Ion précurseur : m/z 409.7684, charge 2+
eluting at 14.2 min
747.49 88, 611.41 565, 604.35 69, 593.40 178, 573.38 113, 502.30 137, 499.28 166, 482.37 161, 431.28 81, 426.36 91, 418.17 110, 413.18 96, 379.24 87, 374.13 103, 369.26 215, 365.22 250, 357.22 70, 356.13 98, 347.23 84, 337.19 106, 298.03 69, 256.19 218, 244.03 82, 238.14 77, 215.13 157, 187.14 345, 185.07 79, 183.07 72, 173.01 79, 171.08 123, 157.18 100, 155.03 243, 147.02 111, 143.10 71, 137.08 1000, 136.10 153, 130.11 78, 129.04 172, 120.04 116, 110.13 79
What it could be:
- AK[Label:13C(6)15N(2)]EILTK[Label:13C(6)15N(2)] [very high]
PTMs: a heavy SILAC label on K2 and a heavy SILAC label on K7
Neutral mass: 817.522 Da
Order taken from the database: none
Peaks accounted for: {"y1-18": 137.08, "y5": 611.41, "y1": 155.03, "y2": 256.19, "y3": 369.26, "y5-18": 593.40, "y4": 482.37, "b3": 337.19, "y6": 747.49, "y2-18": 238.14}

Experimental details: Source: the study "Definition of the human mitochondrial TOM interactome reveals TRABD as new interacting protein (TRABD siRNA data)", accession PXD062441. organism=Homo sapiens. The study maps the human mitochondrial TOM complex interactome and identifies TRABD as a new interactor. In this dataset, HEK293 cells were treated with TRABD siRNA or non-targeting siRNA, SILAC labelled, and lysates were mixed to measure the effect of TRABD knockdown on the cellular proteome, in four biological replicates with a label switch. Conditions of this sample: strain: HEK293 Flp-In T-REx; material: whole cell lysate; medium: SILAC DMEM high glucose with 10% dialyzed FBS; time: 72 h after siRNA transfection; silac mix: TRABD siRNA versus non-targeting siRNA. Proteolysis: trypsin. MS2 spectra: HCD, acquired on Orbitrap Ascend. Fragment m/z values are accurate only to about 0.5.